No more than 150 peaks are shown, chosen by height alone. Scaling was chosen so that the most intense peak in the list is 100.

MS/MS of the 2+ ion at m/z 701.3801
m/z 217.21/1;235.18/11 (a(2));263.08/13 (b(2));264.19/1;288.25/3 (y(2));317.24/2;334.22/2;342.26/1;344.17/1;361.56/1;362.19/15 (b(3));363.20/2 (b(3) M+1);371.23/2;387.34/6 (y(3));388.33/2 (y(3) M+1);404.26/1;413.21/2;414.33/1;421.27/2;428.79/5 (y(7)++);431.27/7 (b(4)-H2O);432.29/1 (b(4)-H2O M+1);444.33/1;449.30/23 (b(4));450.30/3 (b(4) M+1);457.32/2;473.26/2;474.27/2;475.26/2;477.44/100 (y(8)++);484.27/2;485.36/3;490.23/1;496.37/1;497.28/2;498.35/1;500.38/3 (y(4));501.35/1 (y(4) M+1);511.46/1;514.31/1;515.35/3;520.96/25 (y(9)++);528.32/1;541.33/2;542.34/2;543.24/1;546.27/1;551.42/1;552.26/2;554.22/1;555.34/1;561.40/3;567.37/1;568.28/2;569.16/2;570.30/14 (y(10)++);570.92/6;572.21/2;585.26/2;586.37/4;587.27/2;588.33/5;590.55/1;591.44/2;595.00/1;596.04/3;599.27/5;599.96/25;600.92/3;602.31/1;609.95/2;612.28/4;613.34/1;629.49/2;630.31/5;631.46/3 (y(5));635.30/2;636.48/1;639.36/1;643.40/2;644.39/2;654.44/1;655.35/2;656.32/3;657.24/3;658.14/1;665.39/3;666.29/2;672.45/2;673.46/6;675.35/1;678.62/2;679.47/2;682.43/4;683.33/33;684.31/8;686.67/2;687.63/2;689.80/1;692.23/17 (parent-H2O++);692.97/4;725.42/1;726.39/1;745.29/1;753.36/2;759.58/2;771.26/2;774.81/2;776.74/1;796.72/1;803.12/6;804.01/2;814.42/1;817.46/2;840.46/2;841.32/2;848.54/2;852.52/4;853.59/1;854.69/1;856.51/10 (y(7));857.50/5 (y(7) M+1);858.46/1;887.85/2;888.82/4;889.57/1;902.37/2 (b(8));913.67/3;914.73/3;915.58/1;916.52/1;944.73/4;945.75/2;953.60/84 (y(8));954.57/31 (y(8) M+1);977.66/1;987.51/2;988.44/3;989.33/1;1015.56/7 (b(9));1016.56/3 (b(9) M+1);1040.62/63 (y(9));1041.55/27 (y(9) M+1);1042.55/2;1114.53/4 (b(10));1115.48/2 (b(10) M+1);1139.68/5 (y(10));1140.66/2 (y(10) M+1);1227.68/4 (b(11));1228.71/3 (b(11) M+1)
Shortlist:
- DFVSPPQMIVIR (99%)
PTMs: none
Theoretical neutral mass: 1400.7486 Da
Matched intensity: 63%
Organism: Chlamydomonas reinhardtii
Residues whose order the peaks leave open: D1-F2, P6-Q7

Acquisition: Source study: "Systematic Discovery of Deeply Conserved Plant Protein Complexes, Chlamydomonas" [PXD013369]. Organism(s): Chlamydomonas reinhardtii. The sample: run type: fraction series; material: whole cells; fraction: 50. Enzymatic digestion was performed using trypsin. MS2 fragmentation method: CID. Fragment tolerance: 0.5 m/z.